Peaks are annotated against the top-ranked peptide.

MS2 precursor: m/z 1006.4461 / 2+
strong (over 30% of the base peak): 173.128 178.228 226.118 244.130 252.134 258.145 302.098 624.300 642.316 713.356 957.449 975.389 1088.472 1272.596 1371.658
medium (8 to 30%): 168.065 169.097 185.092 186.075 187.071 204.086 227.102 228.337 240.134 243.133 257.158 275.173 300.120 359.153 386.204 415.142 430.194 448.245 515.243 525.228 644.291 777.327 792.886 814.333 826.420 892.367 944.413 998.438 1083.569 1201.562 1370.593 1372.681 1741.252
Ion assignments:
275.173 y2 +QK
777.327 y6
892.367 y7 +D
1370.593 y11
185.092 b2 +[+42.0106]-AA
300.120 b3 +D
415.142 b4 +D
642.316 b6 +KV
713.356 b7 +A
826.420 b8 +I
258.145 y2-NH3
386.204 y3-H2O
515.243 y4-H2O
644.291 y5-H2O
975.389 y8-H3PO4
1088.472 y9-H3PO4
1201.562 y10-H3PO4
1272.596 y11-H3PO4
1371.658 y12-H3PO4
525.228 b5-H2O
624.300 b6-H2O
957.449 parent-H3PO4²⁺
187.071 internal-AD
244.130 internal-DK
302.098 internal-ADD
430.194 internal-ADDK
Suggested sequence: [+42.0106]-AADDKVAILT[+79.9663]DDEEEQK 99%
Modified residues: acetylation on the N-terminus and phosphorylation on T10; Formula: C80H131N20O38P; Error: +5.3 ppm; Share of listed intensity explained: 65%; Cleavages seen: 9 of 16; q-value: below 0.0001; From protein: Major facilitator superfamily domain-containing protein 6 (Mfsd6, Q8CBH5); Neutral mass: 2010.878 Da; Order not shown by the fragments: A1-A2, K5-V6, L9-T10, D12-E15, Q16-K17

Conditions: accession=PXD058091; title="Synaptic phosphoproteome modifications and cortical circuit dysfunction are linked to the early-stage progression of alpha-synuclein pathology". The biological material was derived from Mus musculus. Recorded for this sample: strain: C57; material: sensorimotor cortex homogenate; treatment: alpha-synuclein preformed fibrils; time: 3 months post-injection; extract: phosphopeptide enrichment (PolyMAC). The peptides come from proteins digested with trypsin. Tandem mass spectra were obtained on Orbitrap Fusion Lumos by means of HCD fragmentation.